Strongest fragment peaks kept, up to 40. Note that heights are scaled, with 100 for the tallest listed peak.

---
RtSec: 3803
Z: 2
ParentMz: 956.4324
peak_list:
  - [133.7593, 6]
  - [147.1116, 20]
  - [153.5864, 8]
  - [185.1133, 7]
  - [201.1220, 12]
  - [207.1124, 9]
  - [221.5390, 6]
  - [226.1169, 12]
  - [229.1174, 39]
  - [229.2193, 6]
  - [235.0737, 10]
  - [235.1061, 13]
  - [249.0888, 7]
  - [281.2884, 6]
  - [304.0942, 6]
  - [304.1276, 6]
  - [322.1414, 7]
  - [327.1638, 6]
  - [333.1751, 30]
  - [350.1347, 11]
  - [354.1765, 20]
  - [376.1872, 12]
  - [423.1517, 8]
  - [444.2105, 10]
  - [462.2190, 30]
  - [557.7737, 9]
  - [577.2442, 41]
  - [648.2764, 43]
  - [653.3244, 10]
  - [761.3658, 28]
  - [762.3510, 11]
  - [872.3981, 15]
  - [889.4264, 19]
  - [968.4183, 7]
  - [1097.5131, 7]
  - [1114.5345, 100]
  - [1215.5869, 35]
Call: LDFSSM(ox)TPQQLADEGEK (prob. 0.99)
Formula: C80H126N20O32S
Intensity explained: 90%
Backbone bonds with an ion: 11 of 16
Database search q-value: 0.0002
From protein: Putative dihem cytochrome c (NITMOv2_3642, A0A0K2GGR8)
Residues: 130-146
Order not shown by the fragments: L1-D2, S4-M6, P8-Q9, G15-E16
Fragment ions: 147.11 -> y(1) | 201.12 -> a(2) | 207.11 -> int. FS-28 | 226.12 -> int. PQ | 229.12 -> b(2) | 235.07 -> int. SM(ox) | 235.11 -> int. FS | 249.09 -> int. M(ox)T | 304.13 -> int. FSS-18 | 322.14 -> int. FSS | 327.16 -> int. TPQ | 333.18 -> y(3) | 350.13 -> int. DFS | 354.18 -> int. PQQ | 376.19 -> b(3) | 423.15 -> int. SSM(ox)T | 444.21 -> y(4)-18 | 462.22 -> y(4) | 557.77 -> y(10)^2 | 577.24 -> y(5) | 648.28 -> y(6) | 653.32 -> int. PQQLAD | 761.37 -> y(7) | 872.40 -> y(8)-17 | 889.43 -> y(8) | 1097.51 -> y(10)-17 | 1114.53 -> y(10) | 1215.59 -> y(11)

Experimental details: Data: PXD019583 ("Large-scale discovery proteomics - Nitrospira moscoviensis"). organism=Nitrospira moscoviensis. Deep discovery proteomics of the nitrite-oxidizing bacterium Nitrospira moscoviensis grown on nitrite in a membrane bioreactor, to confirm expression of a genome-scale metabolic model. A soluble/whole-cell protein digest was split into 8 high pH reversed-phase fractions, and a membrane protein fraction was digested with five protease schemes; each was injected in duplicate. Sample details: run type: fraction series; strain: M-1; genome: NZ_CP011801.1; material: cells; medium: NOB mineral salts medium with nitrite; setting: membrane bioreactor, steady state; extract: soluble protein fraction, high pH reversed-phase fractionated; fraction: high pH fraction 3. Proteolytic enzyme: trypsin. Run on Q Exactive.